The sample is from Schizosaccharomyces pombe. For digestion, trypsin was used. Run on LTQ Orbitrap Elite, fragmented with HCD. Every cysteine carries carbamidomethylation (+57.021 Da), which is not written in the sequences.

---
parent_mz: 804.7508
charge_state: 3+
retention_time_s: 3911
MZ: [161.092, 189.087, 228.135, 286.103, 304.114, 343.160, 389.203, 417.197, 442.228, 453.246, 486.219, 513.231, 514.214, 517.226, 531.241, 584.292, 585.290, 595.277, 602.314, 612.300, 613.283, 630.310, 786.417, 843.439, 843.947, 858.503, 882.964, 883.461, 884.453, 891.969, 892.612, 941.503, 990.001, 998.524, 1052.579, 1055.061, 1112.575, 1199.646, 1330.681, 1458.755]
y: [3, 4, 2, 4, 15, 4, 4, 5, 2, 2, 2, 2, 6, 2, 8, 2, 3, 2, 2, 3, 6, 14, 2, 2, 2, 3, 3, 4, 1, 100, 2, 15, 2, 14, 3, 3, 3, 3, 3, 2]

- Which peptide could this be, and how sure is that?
  * TSDLNVPNLQMFGHTAEVLVAR (very high)

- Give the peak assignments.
  891.969 y16^2, 941.503 y17^2, 304.114 b3, 998.524 y18^2, 630.310 b6, 531.241 b5, 514.214 b5-NH3, 613.283 b6-NH3, 417.197 b4, 883.461 y16-NH3^2, 286.103 b3-H2O, 189.087 b2, 343.160 int. DLN, 389.203 a4, 1052.579 y10, 1199.646 y11, 1055.061 y19^2, 161.092 a2, 1112.575 y20^2, 882.964 y16-H2O^2, 612.300 b6-H2O, 1330.681 y12, 858.503 y8, 602.314 a6, 513.231 b5-H2O, 990.001 y18-NH3^2, 843.947 y15^2 13C, 786.417 y14^2, 228.135 int. LN, 453.246 int. PNLQ, 843.439 y15^2, 1458.755 y13, 442.228 int. DLNV

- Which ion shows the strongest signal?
  The ion observed at m/z 891.969 is y16^2. It represents the last 16 residues (PNLQMFGHTAEVLVAR), charge 2+.

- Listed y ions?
  y8, y10, y11, y12, y13, y14, y15, y16, y17, y18, y19 and y20.